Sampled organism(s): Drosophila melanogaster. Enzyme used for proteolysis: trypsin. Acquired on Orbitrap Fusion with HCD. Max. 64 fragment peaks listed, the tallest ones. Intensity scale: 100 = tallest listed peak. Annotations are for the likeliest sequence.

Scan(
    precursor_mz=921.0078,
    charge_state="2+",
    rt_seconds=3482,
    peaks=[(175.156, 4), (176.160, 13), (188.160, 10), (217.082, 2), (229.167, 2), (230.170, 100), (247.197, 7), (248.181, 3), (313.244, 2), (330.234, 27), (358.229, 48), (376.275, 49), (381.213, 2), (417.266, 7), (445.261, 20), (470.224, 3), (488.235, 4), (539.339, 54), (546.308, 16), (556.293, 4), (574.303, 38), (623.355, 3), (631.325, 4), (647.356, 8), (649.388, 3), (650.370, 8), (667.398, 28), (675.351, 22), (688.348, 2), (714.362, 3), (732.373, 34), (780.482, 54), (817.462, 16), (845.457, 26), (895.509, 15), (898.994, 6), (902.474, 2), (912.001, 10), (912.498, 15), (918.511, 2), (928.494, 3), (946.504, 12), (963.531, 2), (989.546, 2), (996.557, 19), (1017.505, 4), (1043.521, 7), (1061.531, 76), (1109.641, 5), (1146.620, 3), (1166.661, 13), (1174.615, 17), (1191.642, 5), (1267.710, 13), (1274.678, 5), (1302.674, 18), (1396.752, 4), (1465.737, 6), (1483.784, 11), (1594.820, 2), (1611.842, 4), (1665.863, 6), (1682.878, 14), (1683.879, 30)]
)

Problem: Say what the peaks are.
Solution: 376.275 -> y1+ | 539.339 -> y2+ | 667.398 -> y3+ | 780.482 -> y4+ | 895.509 -> y5+ | 996.557 -> y6+ | 1109.641 -> y7+ | 1166.661 -> y8+ | 1267.710 -> y9+ | 1396.752 -> y10+ | 1483.784 -> y11+ | 358.229 -> b1+ | 445.261 -> b2+ | 574.303 -> b3+ | 675.351 -> b4+ | 732.373 -> b5+ | 845.457 -> b6+ | 946.504 -> b7+ | 1061.531 -> b8+ | 1174.615 -> b9+ | 1302.674 -> b10+ | 1465.737 -> b11+ | 649.388 -> y3-H2O+ | 650.370 -> y3-NH3+ | 556.293 -> b3-H2O+ | 714.362 -> b5-H2O+ | 928.494 -> b7-H2O+ | 1043.521 -> b8-H2O+ | 330.234 -> a1+ | 417.266 -> a2+ | 546.308 -> a3+ | 647.356 -> a4+ | 817.462 -> a6+ | 918.511 -> a7+ | 1146.620 -> a9+ | 1274.678 -> a10+ | 912.001 -> prec-H2O++ | 912.498 -> prec-NH3++ | 217.082 -> internal SE | 230.170 -> cleaved tag

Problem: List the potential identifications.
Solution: [TMT6plex]-QSETGLTDLQYK[TMT6plex]
Conf.: 99%